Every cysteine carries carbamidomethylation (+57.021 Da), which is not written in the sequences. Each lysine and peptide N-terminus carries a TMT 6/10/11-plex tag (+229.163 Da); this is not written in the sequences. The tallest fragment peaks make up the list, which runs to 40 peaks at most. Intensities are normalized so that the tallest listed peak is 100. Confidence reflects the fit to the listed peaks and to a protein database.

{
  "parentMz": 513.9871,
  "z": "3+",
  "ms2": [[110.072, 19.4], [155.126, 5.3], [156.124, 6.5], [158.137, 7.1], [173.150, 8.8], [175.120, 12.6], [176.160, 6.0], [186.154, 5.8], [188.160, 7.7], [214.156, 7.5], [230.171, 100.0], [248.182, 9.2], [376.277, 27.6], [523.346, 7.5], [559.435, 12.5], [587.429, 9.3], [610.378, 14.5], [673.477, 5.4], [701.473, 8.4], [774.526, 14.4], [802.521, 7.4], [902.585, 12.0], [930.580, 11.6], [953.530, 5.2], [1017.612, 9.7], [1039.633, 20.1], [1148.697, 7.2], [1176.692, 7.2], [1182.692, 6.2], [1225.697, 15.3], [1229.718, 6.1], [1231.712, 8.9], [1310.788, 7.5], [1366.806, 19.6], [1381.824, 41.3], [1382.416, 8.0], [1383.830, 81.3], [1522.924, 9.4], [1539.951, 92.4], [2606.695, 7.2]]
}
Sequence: KNTQSFK (almost certain, 99%)
Calculated mass: 1538.9389 Da; Error: +0.4 ppm; Share of listed intensity explained: 50%; Bond coverage: 6 of 6; Protein: Midasin (MDN1, Q9NU22); Species: Homo sapiens; Measured neutral mass: 1538.939 Da
Assigned peaks:
- 376.277: y1
- 523.346: y2
- 610.378: y3
- 953.530: y6
- 587.429: b1
- 701.473: b2
- 802.521: b3
- 930.580: b4
- 1017.612: b5
- 559.435: a1
- 673.477: a2
- 774.526: a3
- 902.585: a4
- 1539.951: p
- 230.171: whole tag

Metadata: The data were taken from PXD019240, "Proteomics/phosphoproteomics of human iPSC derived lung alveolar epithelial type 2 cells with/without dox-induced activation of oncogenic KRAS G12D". Material from Homo sapiens was analysed. Recorded for this sample: strain: iPSC line with NKX2-1 GFP and SFTPC tdTomato reporters; material: iPSC-derived alveolar epithelial type 2 cells; genotype: doxycycline-inducible KRAS G12D in AAVS1; extract: whole proteome; tmt mix: doxycycline vs vehicle. Protease: trypsin. Data acquired on Q Exactive HF-X. Multiply charged fragments may be listed at their singly charged m/z, since the data were charge-deconvoluted.